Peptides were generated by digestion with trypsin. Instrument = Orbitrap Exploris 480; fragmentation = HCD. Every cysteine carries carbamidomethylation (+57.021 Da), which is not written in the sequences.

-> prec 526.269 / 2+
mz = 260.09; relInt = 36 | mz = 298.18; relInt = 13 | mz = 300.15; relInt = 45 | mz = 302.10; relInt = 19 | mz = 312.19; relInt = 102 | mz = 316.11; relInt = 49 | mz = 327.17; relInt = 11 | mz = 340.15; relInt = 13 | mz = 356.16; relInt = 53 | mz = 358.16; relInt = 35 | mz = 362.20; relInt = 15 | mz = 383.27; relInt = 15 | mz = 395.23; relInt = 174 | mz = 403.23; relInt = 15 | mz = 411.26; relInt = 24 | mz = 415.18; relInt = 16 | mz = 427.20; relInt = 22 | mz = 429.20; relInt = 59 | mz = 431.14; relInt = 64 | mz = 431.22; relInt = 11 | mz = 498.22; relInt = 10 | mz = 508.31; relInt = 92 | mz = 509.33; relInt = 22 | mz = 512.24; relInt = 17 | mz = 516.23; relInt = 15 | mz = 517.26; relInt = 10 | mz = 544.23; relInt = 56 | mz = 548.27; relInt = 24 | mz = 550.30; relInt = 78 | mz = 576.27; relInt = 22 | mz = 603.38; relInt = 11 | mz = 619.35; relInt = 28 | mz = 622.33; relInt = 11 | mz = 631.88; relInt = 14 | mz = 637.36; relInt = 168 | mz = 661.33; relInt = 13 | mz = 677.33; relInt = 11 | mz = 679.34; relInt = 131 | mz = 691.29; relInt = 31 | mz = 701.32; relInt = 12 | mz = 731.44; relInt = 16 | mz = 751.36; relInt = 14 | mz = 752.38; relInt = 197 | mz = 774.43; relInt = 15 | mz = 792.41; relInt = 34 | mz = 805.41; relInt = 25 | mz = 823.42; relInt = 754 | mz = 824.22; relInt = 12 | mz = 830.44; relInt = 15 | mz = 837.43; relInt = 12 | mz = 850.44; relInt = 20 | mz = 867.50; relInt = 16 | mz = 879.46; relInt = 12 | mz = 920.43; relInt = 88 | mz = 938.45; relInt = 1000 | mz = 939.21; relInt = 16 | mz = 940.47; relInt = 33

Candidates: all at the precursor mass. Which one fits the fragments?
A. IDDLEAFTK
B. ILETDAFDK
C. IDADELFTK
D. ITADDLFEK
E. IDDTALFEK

C, i.e. IDADELFTK.

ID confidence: 0.99
Identified fragments: 300.15: b3+, 302.10: DAD internal, 316.11: ADE internal, 340.15: DEL-H2O internal, 358.16: DEL internal, 395.23: y3+, 415.18: b4+, 429.20: ADEL internal, 431.14: DADE internal, 508.31: y4+, 516.23: a5+, 517.26: prec-H2O++, 544.23: b5+, 619.35: y5-H2O+, 637.36: y5+, 752.38: y6+, 805.41: y7-H2O+, 823.42: y7+, 920.43: y8-H2O+, 938.45: y8+